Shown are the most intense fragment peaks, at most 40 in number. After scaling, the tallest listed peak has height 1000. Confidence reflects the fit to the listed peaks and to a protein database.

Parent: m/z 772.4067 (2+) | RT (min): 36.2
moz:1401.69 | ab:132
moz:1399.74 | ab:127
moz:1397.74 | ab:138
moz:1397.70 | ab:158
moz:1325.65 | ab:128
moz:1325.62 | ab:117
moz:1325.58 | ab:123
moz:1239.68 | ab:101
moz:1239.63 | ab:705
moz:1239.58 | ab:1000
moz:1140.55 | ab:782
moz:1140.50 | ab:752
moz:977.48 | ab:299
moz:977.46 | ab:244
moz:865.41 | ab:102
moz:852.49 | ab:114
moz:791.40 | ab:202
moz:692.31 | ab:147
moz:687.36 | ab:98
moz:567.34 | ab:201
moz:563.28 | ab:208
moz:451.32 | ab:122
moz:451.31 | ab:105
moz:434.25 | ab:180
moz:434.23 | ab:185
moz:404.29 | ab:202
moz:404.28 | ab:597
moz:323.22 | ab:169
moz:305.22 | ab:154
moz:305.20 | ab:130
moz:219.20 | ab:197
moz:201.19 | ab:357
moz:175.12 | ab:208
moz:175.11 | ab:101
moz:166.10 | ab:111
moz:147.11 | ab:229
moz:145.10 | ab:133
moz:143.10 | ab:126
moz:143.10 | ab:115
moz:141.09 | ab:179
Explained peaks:
- 175.12: y1+ +R
- 434.23: y4+ +STA
- 563.28: y5+ +E
- 692.31: y6+ +E
- 791.40: y7+ +V
- 977.46: y8+ +W
- 1140.55: y9+ +Y
- 404.28: b1+ +(+304.21)-V
- 567.34: b2+ +Y
- 852.49: b4+ +WV
Candidate: (+304.21)-VYWVEESTAR
Conf.: secure, 99%
Elemental formula: C63[13C]7H106N17[15N]O21; Monoisotopic mass: 1542.7985 Da; Error: +0.2 ppm; Share of listed intensity explained: 30%; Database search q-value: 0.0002; Protein's organism: Felis catus; Observed mass: 1542.799 Da; Residues whose order the peaks leave open: S7-A9

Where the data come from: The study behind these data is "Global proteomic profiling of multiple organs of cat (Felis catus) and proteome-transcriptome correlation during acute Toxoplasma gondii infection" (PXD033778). The sample was prepared from Felis catus. Experimental condition: time: 7 days post-infection. Proteins were proteolysed with trypsin. Mass spectrometer used: TripleTOF 5600.